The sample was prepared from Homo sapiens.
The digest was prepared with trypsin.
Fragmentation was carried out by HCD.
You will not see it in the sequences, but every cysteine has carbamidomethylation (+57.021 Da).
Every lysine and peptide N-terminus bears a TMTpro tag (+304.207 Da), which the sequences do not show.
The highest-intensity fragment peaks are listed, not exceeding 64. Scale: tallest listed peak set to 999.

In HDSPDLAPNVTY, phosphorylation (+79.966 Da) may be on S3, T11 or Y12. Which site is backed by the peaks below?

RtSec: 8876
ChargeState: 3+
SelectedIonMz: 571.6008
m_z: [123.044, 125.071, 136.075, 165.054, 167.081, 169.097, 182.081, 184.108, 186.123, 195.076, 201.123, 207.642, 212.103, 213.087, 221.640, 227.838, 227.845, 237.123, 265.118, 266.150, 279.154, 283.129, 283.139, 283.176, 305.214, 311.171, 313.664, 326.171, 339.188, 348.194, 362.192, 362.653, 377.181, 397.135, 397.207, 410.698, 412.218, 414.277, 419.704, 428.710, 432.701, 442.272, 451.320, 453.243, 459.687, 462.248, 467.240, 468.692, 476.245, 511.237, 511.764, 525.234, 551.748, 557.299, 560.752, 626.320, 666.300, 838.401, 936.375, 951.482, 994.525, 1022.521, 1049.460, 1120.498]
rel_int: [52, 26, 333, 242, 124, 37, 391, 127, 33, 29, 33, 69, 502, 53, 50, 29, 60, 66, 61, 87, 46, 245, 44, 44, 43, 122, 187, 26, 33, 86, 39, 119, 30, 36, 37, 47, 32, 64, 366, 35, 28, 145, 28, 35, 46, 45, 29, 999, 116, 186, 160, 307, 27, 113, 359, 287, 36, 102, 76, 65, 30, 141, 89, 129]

Answer: S3 (HDS[Phospho]PDLAPNVTY). A modification at S3 accounts for b5++ at 468.692, b6++ at 525.234 and b7++ at 560.752, whereas one at T11 does not. The modification must be on S3, not on Y12, to fit y1 at 182.081, b5++ at 468.692 and b7++ at 560.752.

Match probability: 99%
Peak assignments: Imm-Y (136.075), internal AP (169.097), y1 (182.081), internal PN-CO (184.108), internal VT (201.123), internal PN (212.103), internal PD (213.087), b1++ (221.640), y2-H2O (265.118), b2++ (279.154), y2 (283.129), internal APN (283.139), intact tag (305.214), internal PNV (311.171), b3-H3PO4++ (313.664), internal PDL (326.171), b4-H3PO4++ (362.192), b3++ (362.653), internal PDLA (397.207), internal PNVT (412.218), a1 (414.277), b5-H3PO4++ (419.704), b1 (442.272), b5-H2O++ (459.687), b5++ (468.692), b6-H3PO4++ (476.245), b7-H3PO4++ (511.764), b6++ (525.234), b7-H2O++ (551.748), b2 (557.299), b7++ (560.752), b3-H3PO4 (626.320), b9++ (666.300), b5-H3PO4 (838.401), b5 (936.375), b6-H3PO4 (951.482), b7-H3PO4 (1022.521), b6 (1049.460), b7 (1120.498)